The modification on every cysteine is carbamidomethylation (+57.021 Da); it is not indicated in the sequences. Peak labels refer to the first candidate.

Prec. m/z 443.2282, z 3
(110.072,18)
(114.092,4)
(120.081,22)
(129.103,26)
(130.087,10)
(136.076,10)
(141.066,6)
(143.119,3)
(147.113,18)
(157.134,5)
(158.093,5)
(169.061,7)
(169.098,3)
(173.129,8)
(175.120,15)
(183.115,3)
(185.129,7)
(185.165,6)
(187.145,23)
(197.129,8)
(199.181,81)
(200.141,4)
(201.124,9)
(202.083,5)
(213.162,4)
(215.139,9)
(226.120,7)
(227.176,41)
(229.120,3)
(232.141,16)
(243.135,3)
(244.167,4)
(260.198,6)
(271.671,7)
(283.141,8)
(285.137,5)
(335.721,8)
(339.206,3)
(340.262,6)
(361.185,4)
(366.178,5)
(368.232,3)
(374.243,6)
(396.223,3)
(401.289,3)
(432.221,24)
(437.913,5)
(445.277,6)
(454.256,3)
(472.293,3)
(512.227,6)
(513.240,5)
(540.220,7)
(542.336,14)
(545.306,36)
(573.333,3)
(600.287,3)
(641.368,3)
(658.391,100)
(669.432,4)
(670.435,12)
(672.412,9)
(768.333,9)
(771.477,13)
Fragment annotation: 147.11: y1 | 260.20: y2 | 374.24: y3 | 445.28: y4 | 542.34: y5 | 271.67: y5++ | 454.26: y8++ | 129.10: y1-H2O | 130.09: y1-NH3 | 169.06: b2-H2O | 540.22: b5-H2O | 768.33: b7-H2O | 110.07: imm(H) | 120.08: imm(F)
Rank 1: EGSFHLDPANLK (confidence 99%)
Modifications: none
Theoretical neutral mass: 1326.6568 Da
Error: +4.5 ppm
Intensity explained: 22%
Bonds covered: 6 of 11
From protein: Laminin subunit alpha-3 (LAMA3, Q16787)
Taxon: Homo sapiens
Neutral mass: 1326.663 Da
Stretches of unproven order: E1-F4, H5-D7

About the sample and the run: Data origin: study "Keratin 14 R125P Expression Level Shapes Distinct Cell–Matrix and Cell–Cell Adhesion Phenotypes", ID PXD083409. The sample was prepared from Homo sapiens. Sample conditions: material: integrin adhesion complexes from keratinocytes; time: 72 h culture; extract: DTBP-crosslinked integrin adhesion complex isolation, in-gel trypsin digestion. Digestion was done with trypsin. Measurements were performed with Q Exactive HF as the instrument.